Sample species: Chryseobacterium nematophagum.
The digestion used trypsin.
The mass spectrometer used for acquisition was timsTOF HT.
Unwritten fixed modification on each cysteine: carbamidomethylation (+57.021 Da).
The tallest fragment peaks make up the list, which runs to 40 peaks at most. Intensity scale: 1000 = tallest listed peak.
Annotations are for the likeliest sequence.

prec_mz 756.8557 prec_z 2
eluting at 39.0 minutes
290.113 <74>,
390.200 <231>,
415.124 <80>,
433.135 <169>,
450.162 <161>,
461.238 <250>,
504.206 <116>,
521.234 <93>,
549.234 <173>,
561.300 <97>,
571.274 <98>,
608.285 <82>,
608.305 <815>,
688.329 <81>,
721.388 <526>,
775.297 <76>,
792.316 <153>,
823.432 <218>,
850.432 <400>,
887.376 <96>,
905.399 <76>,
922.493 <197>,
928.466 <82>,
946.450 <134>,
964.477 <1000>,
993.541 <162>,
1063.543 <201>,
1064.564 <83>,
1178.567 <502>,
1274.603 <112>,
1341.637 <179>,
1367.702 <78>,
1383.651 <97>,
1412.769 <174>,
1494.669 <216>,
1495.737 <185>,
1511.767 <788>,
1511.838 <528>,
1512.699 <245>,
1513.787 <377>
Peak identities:
y(3) +DQK 390.200
y(4) +A 461.238
y(5) +F 608.305
y(6) +I 721.388
y(7) +E 850.432
y(8) +N 964.477
y(9) +V 1063.543
y(10) +D 1178.567
y(11) +Y 1341.637
b(4) 450.162
b(5) +V 549.234
b(7) +NE 792.316
b(8) +I 905.399
b(4)-NH3 433.135
b(7)-NH3 775.297
a(5) 521.234
parent 1512.699
Top candidate: GNYDVNEIFADQK
Est. probability: 99%
Calculated mass: 1511.6892 Da; Precursor mass error: +5.0 ppm; Precursor neutral mass: 1511.697 Da